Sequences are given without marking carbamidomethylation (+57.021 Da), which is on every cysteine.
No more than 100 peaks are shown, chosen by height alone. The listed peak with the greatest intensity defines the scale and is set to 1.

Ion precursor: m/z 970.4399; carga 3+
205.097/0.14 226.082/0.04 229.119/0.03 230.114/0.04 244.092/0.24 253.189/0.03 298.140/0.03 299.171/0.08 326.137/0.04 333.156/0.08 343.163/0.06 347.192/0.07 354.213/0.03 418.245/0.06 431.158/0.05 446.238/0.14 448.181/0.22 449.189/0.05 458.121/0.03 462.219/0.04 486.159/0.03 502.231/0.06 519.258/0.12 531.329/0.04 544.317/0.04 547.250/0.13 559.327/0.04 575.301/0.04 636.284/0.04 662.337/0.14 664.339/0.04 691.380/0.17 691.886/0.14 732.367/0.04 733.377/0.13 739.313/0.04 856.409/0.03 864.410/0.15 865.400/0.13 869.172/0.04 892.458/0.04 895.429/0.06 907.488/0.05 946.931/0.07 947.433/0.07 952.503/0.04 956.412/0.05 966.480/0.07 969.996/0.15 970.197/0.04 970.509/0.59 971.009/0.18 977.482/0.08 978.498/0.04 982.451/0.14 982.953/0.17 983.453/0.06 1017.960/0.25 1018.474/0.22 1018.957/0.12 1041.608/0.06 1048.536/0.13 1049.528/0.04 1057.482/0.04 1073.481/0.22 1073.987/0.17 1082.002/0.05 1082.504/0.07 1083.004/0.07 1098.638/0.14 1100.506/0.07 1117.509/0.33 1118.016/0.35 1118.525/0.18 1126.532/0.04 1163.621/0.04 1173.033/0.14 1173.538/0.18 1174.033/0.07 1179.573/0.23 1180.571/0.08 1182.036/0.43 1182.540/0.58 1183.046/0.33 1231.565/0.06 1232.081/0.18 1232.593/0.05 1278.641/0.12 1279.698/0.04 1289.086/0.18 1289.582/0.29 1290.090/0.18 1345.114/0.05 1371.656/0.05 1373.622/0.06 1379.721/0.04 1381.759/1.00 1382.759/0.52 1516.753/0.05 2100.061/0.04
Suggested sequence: GFQDVEAQAATCN(deam)HTVMALMASLDAEK
Assignment confidence: firm, 99%
Theoretical neutral mass: 2908.3041 Da | Cleavages seen: 19 of 26 | Protein: Bone marrow stromal antigen 2 (BST2, Q10589) | Protein positions: 80-106
Fragment matches:
  347.192 y3+
  462.219 y4+
  575.301 y5+
  662.337 y6+
  733.377 y7+
  864.410 y8+
  1048.536 y10+
  1179.573 y11+
  1278.641 y12+
  1516.753 y14+
  946.931 y17++
  982.451 y18++
  1017.960 y19++
  1082.002 y20++
  1117.509 y21++
  1182.036 y22++
  1231.565 y23++
  1289.086 y24++
  205.097 b2+
  333.156 b3+
  448.181 b4+
  547.250 b5+
  1073.481 y20-NH3++
  1173.033 y22-H2O++
  431.158 b4-NH3+
  1100.506 b11-H2O+
  519.258 a5+
  229.119 VE internal
  244.092 QD internal
  343.163 QDV internal
  947.433 y17++ isotope
  982.953 y18++ isotope
  983.453 y18++ 2nd isotope
  1073.987 y20-NH3++ isotope
  1082.504 y20++ isotope
  1083.004 y20++ 2nd isotope
  1118.016 y21++ isotope
  1118.525 y21++ 2nd isotope
  1173.538 y22-H2O++ isotope
  1174.033 y22-H2O++ 2nd isotope
  1180.571 y11+ isotope
  1182.540 y22++ isotope
  1183.046 y22++ 2nd isotope
  1289.582 y24++ isotope
  1290.090 y24++ 2nd isotope

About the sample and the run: Organism(s): Homo sapiens. Sample conditions: material: lung tissue; clinical group: lung adenocarcinoma tumor; method: nanoLC-MS/MS, Q Exactive Plus, data-dependent, label-free. Enzymatic digestion was performed using trypsin. Precursors were fragmented using HCD.